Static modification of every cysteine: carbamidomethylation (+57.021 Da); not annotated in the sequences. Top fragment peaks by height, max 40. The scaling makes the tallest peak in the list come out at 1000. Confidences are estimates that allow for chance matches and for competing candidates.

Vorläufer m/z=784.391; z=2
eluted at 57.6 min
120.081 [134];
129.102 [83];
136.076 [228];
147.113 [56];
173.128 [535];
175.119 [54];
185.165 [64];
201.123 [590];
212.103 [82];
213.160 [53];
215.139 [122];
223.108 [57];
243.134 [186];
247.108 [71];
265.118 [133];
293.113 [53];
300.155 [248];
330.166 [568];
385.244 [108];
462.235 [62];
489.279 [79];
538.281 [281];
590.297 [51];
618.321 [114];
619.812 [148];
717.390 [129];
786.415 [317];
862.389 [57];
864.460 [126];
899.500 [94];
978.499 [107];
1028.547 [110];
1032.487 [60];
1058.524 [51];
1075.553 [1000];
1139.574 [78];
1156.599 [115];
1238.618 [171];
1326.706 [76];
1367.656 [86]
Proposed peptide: SLEYPNFVENLSR
ID confidence: very strong, 99%
Other candidates: none close
PTMs: none; Bond coverage: 9 of 12; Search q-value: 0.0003; Taxon: Psylliodes chrysocephalus
Identified fragments:
120.081 [134] (immonium F);
129.102 [83] (?);
136.076 [228] (immonium Y);
147.113 [56] (?);
173.128 [535] (a2);
175.119 [54] (y1);
185.165 [64] (?);
201.123 [590] (b2);
212.103 [82] (int PN);
213.160 [53] (?);
215.139 [122] (?);
223.108 [57] (?);
243.134 [186] (?);
247.108 [71] (?);
265.118 [133] (int EY-CO);
293.113 [53] (int EY);
300.155 [248] (?);
330.166 [568] (b3);
385.244 [108] (?);
462.235 [62] (?);
489.279 [79] (y4);
538.281 [281] (y9^2);
590.297 [51] (?);
618.321 [114] (y5);
619.812 [148] (y10^2);
717.390 [129] (y6);
786.415 [317] (?);
862.389 [57] (?);
864.460 [126] (y7);
899.500 [94] (?);
978.499 [107] (y8);
1028.547 [110] (?);
1032.487 [60] (?);
1058.524 [51] (y9-NH3);
1075.553 [1000] (y9);
1139.574 [78] (?);
1156.599 [115] (?);
1238.618 [171] (y10);
1326.706 [76] (?);
1367.656 [86] (y11)
Apparently also in the isolation window: IEGIQELPVQWEK (2+, m/z 784.92): 147.113 is y1 | 243.134 is b2 | 300.155 is b3 | 462.235 is y3 | 590.297 is y4 | 786.415 is y6 | 899.500 is y7 | 1028.547 is y8 | 1156.599 is y9 | 1326.706 is y11

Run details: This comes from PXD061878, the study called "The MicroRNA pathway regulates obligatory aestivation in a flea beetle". The sample comes from Psylliodes chrysocephalus. Conditions of this sample: material: whole body, adult females (pool of 4). Enzyme: trypsin. Spectra were acquired by HCD fragmentation; the instrument was Q Exactive.